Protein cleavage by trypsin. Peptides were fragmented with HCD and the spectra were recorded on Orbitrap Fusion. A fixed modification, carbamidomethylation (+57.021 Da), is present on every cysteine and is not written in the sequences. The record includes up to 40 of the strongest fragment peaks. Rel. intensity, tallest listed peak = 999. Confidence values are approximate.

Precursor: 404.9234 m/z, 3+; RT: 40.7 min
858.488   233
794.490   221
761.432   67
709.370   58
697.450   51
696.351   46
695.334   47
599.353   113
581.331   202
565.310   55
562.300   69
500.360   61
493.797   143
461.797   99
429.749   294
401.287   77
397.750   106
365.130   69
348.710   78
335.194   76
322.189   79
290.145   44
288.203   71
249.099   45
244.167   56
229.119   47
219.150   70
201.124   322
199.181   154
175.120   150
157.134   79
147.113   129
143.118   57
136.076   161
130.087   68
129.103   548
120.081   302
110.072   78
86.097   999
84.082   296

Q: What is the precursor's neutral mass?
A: 1211.748 Da, i.e. (m/z − 1.00728) × 3.

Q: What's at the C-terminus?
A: Arginine (R)

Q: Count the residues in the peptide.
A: The peptide is 11 residues long.

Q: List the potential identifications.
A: LLKPGGM[+15.9949]VLLR, probability 99%

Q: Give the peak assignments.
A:
  86.097 immonium L/I
  84.082 immonium K-NH3
  429.749 y(8)++
  858.488 y(8)
  794.490 y(8)-CH4SO
  199.181 a(2)
  175.120 y(1)
  493.797 y(9)++
  397.750 y(8)-CH4SO++
  461.797 y(9)-CH4SO++
  401.287 y(3)
  288.203 y(2)
  761.432 y(7)
  500.360 y(4)

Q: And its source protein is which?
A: tRNA N(3)-cytidine methyltransferase METTL2B (METTL2B, Q6P1Q9), residues 281 to 291.

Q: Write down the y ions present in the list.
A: y1, y2, y3, y4, y7, y8 and y9.